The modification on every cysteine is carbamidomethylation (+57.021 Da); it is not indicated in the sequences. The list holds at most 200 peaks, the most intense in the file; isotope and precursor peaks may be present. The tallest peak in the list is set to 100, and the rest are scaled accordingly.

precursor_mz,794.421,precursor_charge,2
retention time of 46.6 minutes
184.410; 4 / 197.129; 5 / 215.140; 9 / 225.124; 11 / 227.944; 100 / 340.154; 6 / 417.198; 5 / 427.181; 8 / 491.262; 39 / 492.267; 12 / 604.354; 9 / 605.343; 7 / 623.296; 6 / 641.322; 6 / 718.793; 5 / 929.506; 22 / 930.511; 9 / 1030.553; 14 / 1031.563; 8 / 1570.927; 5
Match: ELDSITPEVLPGW[+3.9949]K
Assignment confidence: 40%
Alternatives: other (prob. 60%)
Assignments:
215.140  a2
225.124  b2-H2O
340.154  b3-H2O
417.198  internal-DSIT
427.181  b4-H2O
491.262  y4
492.267  y4 M+1
604.354  y5
641.322  b6-H2O
929.506  y8
930.511  y8 M+1
1030.553  y9
1031.563  y9 M+1

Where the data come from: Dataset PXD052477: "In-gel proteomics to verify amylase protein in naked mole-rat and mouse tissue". Species listed for the study: Mus musculus and Heterocephalus glaber. The sample: extract: in-gel tryptic digest. Proteins were proteolysed with trypsin. The measurements used Orbitrap Exploris 480 as the mass spectrometer and HCD for fragmentation.